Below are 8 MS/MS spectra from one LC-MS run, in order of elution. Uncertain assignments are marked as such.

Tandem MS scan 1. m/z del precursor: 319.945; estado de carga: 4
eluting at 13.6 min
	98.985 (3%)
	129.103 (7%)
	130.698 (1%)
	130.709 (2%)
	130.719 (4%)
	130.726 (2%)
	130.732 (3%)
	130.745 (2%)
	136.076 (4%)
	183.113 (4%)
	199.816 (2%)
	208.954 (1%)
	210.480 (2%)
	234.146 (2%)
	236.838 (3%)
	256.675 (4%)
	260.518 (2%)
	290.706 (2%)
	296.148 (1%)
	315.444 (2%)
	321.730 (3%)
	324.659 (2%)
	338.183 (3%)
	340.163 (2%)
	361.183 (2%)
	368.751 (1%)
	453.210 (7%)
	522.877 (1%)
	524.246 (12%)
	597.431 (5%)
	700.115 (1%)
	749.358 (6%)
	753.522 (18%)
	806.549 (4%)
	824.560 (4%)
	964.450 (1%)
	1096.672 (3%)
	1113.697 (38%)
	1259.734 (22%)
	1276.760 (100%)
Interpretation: RRAKLKADRY
Posterior probability: 90%
Molecular formula: C55H97N21O14 | Explained intensity: 55% | Stretches of unproven order: R1-K4, L5-K6, R9-Y10
Explained peaks:
	98.985 (3%) (?)
	129.103 (7%) (?)
	130.698 (1%) (?)
	130.709 (2%) (?)
	130.719 (4%) (?)
	130.726 (2%) (?)
	130.732 (3%) (?)
	130.745 (2%) (?)
	136.076 (4%) (imm Y)
	183.113 (4%) (?)
	199.816 (2%) (?)
	208.954 (1%) (?)
	210.480 (2%) (?)
	234.146 (2%) (?)
	236.838 (3%) (?)
	256.675 (4%) (b4^2+)
	260.518 (2%) (?)
	290.706 (2%) (?)
	296.148 (1%) (?)
	315.444 (2%) (precursor-18^4+)
	321.730 (3%) (?)
	324.659 (2%) (?)
	338.183 (3%) (y2)
	340.163 (2%) (?)
	361.183 (2%) (?)
	368.751 (1%) (b6-17^2+)
	453.210 (7%) (y3)
	522.877 (1%) (?)
	524.246 (12%) (y4)
	597.431 (5%) (?)
	700.115 (1%) (?)
	749.358 (6%) (?)
	753.522 (18%) (b6)
	806.549 (4%) (b7-18)
	824.560 (4%) (b7)
	964.450 (1%) (?)
	1096.672 (3%) (?)
	1113.697 (38%) (?)
	1259.734 (22%) (?)
	1276.760 (100%) (precursor)

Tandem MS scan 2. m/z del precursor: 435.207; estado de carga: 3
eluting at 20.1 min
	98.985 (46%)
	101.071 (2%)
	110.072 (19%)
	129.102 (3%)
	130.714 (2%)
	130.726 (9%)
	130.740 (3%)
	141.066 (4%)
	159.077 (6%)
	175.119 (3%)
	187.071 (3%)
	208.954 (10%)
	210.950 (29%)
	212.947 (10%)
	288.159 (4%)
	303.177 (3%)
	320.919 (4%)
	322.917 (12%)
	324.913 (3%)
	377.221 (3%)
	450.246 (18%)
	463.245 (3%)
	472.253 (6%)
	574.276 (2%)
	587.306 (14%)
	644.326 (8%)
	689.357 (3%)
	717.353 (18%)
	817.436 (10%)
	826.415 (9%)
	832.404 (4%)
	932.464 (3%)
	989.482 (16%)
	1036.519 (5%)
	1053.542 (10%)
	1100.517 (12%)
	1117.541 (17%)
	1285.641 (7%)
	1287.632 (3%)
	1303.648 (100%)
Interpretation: GEQGDIEPRRM[Oxidation]
Posterior probability: 98%
Molecular formula: C51H86N18O20S | Explained intensity: 18% | Stretches of unproven order: G1-E2, I6-E7, P8-M11
Explained peaks:
	98.985 (46%) (?)
	101.071 (2%) (imm Q)
	110.072 (19%) (?)
	129.102 (3%) (?)
	130.714 (2%) (?)
	130.726 (9%) (?)
	130.740 (3%) (?)
	141.066 (4%) (?)
	159.077 (6%) (a2)
	175.119 (3%) (?)
	187.071 (3%) (b2)
	208.954 (10%) (?)
	210.950 (29%) (?)
	212.947 (10%) (?)
	288.159 (4%) (y4^2+)
	303.177 (3%) (?)
	320.919 (4%) (?)
	322.917 (12%) (?)
	324.913 (3%) (?)
	377.221 (3%) (?)
	450.246 (18%) (?)
	463.245 (3%) (?)
	472.253 (6%) (?)
	574.276 (2%) (?)
	587.306 (14%) (?)
	644.326 (8%) (?)
	689.357 (3%) (?)
	717.353 (18%) (?)
	817.436 (10%) (y6)
	826.415 (9%) (?)
	832.404 (4%) (?)
	932.464 (3%) (y7)
	989.482 (16%) (y8)
	1036.519 (5%) (?)
	1053.542 (10%) (y9-64)
	1100.517 (12%) (y9-17)
	1117.541 (17%) (y9)
	1285.641 (7%) (?)
	1287.632 (3%) (?)
	1303.648 (100%) (?)
Probable co-eluting peptide: IRSDTSGHFQR (3+), giving y1 175.119, y2 303.177, y3 450.246, b4 472.253, y4 587.306, y5 644.326, b7 717.353, y7 832.404

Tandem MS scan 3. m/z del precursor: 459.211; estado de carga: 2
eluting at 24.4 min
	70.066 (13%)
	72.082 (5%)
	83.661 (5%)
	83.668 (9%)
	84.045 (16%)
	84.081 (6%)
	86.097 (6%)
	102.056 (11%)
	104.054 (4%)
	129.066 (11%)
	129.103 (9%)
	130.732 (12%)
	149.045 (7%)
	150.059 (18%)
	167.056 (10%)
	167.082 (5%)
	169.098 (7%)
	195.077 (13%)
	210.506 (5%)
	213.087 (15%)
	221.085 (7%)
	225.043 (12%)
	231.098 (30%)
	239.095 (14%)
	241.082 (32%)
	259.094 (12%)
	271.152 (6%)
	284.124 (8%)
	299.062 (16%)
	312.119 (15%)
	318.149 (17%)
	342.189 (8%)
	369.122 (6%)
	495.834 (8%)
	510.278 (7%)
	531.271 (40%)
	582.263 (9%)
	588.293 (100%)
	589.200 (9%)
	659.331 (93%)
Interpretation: EEAGGRPAM
Posterior probability: 99%
Molecular formula: C36H60N12O14S | Explained intensity: 70% | Stretches of unproven order: G5-R6, P7-A8
Explained peaks:
	70.066 (13%) (imm P)
	72.082 (5%) (?)
	83.661 (5%) (?)
	83.668 (9%) (?)
	84.045 (16%) (imm E-18)
	84.081 (6%) (?)
	86.097 (6%) (?)
	102.056 (11%) (a1)
	104.054 (4%) (imm M)
	129.066 (11%) (internal-AG)
	129.103 (9%) (?)
	130.732 (12%) (?)
	149.045 (7%) (?)
	150.059 (18%) (y1)
	167.056 (10%) (?)
	167.082 (5%) (?)
	169.098 (7%) (internal-PA)
	195.077 (13%) (?)
	210.506 (5%) (?)
	213.087 (15%) (?)
	221.085 (7%) (?)
	225.043 (12%) (?)
	231.098 (30%) (a2)
	239.095 (14%) (?)
	241.082 (32%) (b2-18)
	259.094 (12%) (b2)
	271.152 (6%) (internal-GGR)
	284.124 (8%) (?)
	299.062 (16%) (?)
	312.119 (15%) (b3-18)
	318.149 (17%) (y3)
	342.189 (8%) (internal-AGGR)
	369.122 (6%) (?)
	495.834 (8%) (?)
	510.278 (7%) (?)
	531.271 (40%) (y5)
	582.263 (9%) (b6-18)
	588.293 (100%) (y6)
	589.200 (9%) (?)
	659.331 (93%) (y7)

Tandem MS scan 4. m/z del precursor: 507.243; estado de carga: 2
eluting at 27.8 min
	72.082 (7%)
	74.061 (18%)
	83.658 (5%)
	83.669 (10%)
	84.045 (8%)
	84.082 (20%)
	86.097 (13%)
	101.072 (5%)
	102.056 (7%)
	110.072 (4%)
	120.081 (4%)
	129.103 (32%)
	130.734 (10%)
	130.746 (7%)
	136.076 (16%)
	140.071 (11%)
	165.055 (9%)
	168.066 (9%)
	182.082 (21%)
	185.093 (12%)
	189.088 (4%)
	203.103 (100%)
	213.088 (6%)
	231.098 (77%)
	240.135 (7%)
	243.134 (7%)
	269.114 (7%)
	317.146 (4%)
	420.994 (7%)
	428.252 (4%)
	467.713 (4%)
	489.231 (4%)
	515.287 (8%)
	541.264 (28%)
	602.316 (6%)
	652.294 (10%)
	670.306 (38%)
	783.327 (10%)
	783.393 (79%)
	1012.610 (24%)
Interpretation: TEIEKGSSY
Posterior probability: 99%
Molecular formula: C43H68N10O18 | Explained intensity: 69% | Stretches of unproven order: T1-E2, K5-S7
Explained peaks:
	72.082 (7%) (?)
	74.061 (18%) (a1)
	83.658 (5%) (?)
	83.669 (10%) (?)
	84.045 (8%) (imm E-18)
	84.082 (20%) (imm K-17)
	86.097 (13%) (imm L/I)
	101.072 (5%) (?)
	102.056 (7%) (imm E)
	110.072 (4%) (?)
	120.081 (4%) (?)
	129.103 (32%) (?)
	130.734 (10%) (?)
	130.746 (7%) (?)
	136.076 (16%) (imm Y)
	140.071 (11%) (?)
	165.055 (9%) (?)
	168.066 (9%) (?)
	182.082 (21%) (y1)
	185.093 (12%) (?)
	189.088 (4%) (?)
	203.103 (100%) (a2)
	213.088 (6%) (b2-18)
	231.098 (77%) (b2)
	240.135 (7%) (?)
	243.134 (7%) (internal-EI)
	269.114 (7%) (y2)
	317.146 (4%) (?)
	420.994 (7%) (?)
	428.252 (4%) (internal-IEKG)
	467.713 (4%) (?)
	489.231 (4%) (?)
	515.287 (8%) (?)
	541.264 (28%) (y5)
	602.316 (6%) (?)
	652.294 (10%) (y6-18)
	670.306 (38%) (y6)
	783.327 (10%) (?)
	783.393 (79%) (y7)
	1012.610 (24%) (?)

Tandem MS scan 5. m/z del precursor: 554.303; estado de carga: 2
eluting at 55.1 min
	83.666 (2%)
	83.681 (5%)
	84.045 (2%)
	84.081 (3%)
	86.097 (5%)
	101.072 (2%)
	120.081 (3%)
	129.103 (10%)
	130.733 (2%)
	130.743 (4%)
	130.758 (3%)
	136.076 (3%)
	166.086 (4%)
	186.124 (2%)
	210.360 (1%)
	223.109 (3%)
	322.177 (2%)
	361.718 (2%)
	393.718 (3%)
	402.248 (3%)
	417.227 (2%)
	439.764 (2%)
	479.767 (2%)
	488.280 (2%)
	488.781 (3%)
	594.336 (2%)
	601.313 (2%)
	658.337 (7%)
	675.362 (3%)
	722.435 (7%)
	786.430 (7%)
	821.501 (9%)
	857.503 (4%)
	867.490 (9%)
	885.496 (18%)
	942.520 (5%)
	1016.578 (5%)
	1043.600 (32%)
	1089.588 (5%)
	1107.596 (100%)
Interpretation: M[Oxidation]RLPSGKVGF
Posterior probability: 99%
Molecular formula: C49H82N14O13S | Explained intensity: 67% | Stretches of unproven order: M1-L3, P4-S5
Explained peaks:
	83.666 (2%) (?)
	83.681 (5%) (?)
	84.045 (2%) (?)
	84.081 (3%) (imm K-17)
	86.097 (5%) (imm L/I)
	101.072 (2%) (?)
	120.081 (3%) (imm F)
	129.103 (10%) (?)
	130.733 (2%) (?)
	130.743 (4%) (?)
	130.758 (3%) (?)
	136.076 (3%) (?)
	166.086 (4%) (y1)
	186.124 (2%) (?)
	210.360 (1%) (?)
	223.109 (3%) (y2)
	322.177 (2%) (y3)
	361.718 (2%) (?)
	393.718 (3%) (b7^2+)
	402.248 (3%) (?)
	417.227 (2%) (b3)
	439.764 (2%) (?)
	479.767 (2%) (?)
	488.280 (2%) (?)
	488.781 (3%) (?)
	594.336 (2%) (b6-64)
	601.313 (2%) (b5)
	658.337 (7%) (b6)
	675.362 (3%) (?)
	722.435 (7%) (b7-64)
	786.430 (7%) (b7)
	821.501 (9%) (b8-64)
	857.503 (4%) (a8)
	867.490 (9%) (b8-18)
	885.496 (18%) (b8)
	942.520 (5%) (b9)
	1016.578 (5%) (?)
	1043.600 (32%) (?)
	1089.588 (5%) (?)
	1107.596 (100%) (precursor)

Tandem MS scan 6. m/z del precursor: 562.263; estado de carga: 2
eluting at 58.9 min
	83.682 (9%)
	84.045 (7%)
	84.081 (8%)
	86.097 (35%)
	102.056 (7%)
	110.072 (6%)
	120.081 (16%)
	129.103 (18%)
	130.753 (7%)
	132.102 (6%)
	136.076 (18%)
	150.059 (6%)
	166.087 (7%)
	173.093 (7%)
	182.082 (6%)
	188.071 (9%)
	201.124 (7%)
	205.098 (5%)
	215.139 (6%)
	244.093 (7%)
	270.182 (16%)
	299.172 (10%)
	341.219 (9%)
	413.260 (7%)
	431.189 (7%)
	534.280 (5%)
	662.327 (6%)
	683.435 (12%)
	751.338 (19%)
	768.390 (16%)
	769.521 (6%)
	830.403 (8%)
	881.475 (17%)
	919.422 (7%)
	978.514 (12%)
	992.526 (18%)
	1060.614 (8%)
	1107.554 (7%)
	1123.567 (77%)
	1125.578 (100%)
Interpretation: RESYSQPAW
Posterior probability: 80%
Explained peaks:
	83.682 (9%) (?)
	84.045 (7%) (imm E-18)
	84.081 (8%) (?)
	86.097 (35%) (?)
	102.056 (7%) (imm E)
	110.072 (6%) (?)
	120.081 (16%) (?)
	129.103 (18%) (?)
	130.753 (7%) (?)
	132.102 (6%) (?)
	136.076 (18%) (imm Y)
	150.059 (6%) (?)
	166.087 (7%) (?)
	173.093 (7%) (?)
	182.082 (6%) (?)
	188.071 (9%) (?)
	201.124 (7%) (?)
	205.098 (5%) (y1)
	215.139 (6%) (?)
	244.093 (7%) (?)
	270.182 (16%) (?)
	299.172 (10%) (?)
	341.219 (9%) (?)
	413.260 (7%) (?)
	431.189 (7%) (?)
	534.280 (5%) (?)
	662.327 (6%) (?)
	683.435 (12%) (?)
	751.338 (19%) (b6)
	768.390 (16%) (?)
	769.521 (6%) (?)
	830.403 (8%) (?)
	881.475 (17%) (?)
	919.422 (7%) (b8)
	978.514 (12%) (?)
	992.526 (18%) (?)
	1060.614 (8%) (?)
	1107.554 (7%) (?)
	1123.567 (77%) (?)
	1125.578 (100%) (?)

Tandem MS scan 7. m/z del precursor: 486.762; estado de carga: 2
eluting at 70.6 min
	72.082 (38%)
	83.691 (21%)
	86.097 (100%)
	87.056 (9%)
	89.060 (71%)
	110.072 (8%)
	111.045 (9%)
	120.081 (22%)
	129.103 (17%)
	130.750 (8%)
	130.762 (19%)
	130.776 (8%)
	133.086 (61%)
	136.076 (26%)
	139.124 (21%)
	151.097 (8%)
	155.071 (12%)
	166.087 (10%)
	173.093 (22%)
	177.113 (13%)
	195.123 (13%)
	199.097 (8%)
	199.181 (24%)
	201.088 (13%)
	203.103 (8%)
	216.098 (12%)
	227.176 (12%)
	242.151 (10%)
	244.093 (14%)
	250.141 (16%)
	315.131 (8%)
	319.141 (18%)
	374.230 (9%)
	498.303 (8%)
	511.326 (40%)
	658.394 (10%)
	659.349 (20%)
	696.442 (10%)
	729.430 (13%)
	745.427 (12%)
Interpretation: NEAFPGPKL
Posterior probability: 90%
Molecular formula: C45H69N11O13 | Explained intensity: 29% | Stretches of unproven order: N1-E2, P5-L9
Explained peaks:
	72.082 (38%) (?)
	83.691 (21%) (?)
	86.097 (100%) (imm L/I)
	87.056 (9%) (a1)
	89.060 (71%) (?)
	110.072 (8%) (?)
	111.045 (9%) (?)
	120.081 (22%) (imm F)
	129.103 (17%) (?)
	130.750 (8%) (?)
	130.762 (19%) (?)
	130.776 (8%) (?)
	133.086 (61%) (?)
	136.076 (26%) (?)
	139.124 (21%) (?)
	151.097 (8%) (?)
	155.071 (12%) (?)
	166.087 (10%) (?)
	173.093 (22%) (?)
	177.113 (13%) (?)
	195.123 (13%) (?)
	199.097 (8%) (?)
	199.181 (24%) (?)
	201.088 (13%) (?)
	203.103 (8%) (?)
	216.098 (12%) (a2)
	227.176 (12%) (?)
	242.151 (10%) (?)
	244.093 (14%) (b2)
	250.141 (16%) (?)
	315.131 (8%) (b3)
	319.141 (18%) (?)
	374.230 (9%) (?)
	498.303 (8%) (?)
	511.326 (40%) (y5)
	658.394 (10%) (y6)
	659.349 (20%) (?)
	696.442 (10%) (?)
	729.430 (13%) (y7)
	745.427 (12%) (?)

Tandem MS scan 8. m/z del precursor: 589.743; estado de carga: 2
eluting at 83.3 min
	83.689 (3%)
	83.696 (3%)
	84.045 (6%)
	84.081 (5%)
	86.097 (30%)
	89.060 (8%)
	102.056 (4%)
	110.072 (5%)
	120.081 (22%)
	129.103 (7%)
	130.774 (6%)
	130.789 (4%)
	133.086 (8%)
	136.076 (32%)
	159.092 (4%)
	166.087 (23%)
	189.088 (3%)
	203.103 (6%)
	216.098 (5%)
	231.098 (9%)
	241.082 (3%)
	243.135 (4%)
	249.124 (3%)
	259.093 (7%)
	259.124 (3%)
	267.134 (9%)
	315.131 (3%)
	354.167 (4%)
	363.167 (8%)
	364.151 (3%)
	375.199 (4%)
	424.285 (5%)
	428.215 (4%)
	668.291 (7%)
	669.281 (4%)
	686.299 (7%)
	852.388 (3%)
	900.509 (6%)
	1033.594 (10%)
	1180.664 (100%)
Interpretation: TEYGFYHDF
Posterior probability: 85%
Molecular formula: C57H67N11O17 | Explained intensity: 28% | Stretches of unproven order: T1-E2, Y3-D8
Explained peaks:
	83.689 (3%) (?)
	83.696 (3%) (?)
	84.045 (6%) (imm E-18)
	84.081 (5%) (?)
	86.097 (30%) (?)
	89.060 (8%) (?)
	102.056 (4%) (imm E)
	110.072 (5%) (imm H)
	120.081 (22%) (imm F)
	129.103 (7%) (?)
	130.774 (6%) (?)
	130.789 (4%) (?)
	133.086 (8%) (?)
	136.076 (32%) (imm Y)
	159.092 (4%) (?)
	166.087 (23%) (y1)
	189.088 (3%) (?)
	203.103 (6%) (a2)
	216.098 (5%) (?)
	231.098 (9%) (b2)
	241.082 (3%) (?)
	243.135 (4%) (?)
	249.124 (3%) (?)
	259.093 (7%) (?)
	259.124 (3%) (?)
	267.134 (9%) (?)
	315.131 (3%) (?)
	354.167 (4%) (?)
	363.167 (8%) (?)
	364.151 (3%) (?)
	375.199 (4%) (?)
	424.285 (5%) (?)
	428.215 (4%) (?)
	668.291 (7%) (?)
	669.281 (4%) (?)
	686.299 (7%) (?)
	852.388 (3%) (?)
	900.509 (6%) (?)
	1033.594 (10%) (?)
	1180.664 (100%) (?)

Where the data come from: Source organism: Homo sapiens. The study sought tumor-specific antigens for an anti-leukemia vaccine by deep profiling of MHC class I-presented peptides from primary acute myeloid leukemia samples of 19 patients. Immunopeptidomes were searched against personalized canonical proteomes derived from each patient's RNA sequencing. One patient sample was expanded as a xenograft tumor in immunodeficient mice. Conditions of this sample: material: xenograft tumor from NSG mouse; clinical group: acute myeloid leukemia; extract: MHC class I peptides. The analysis was done without digesting the sample with a protease. Instrument of acquisition: Q Exactive HF.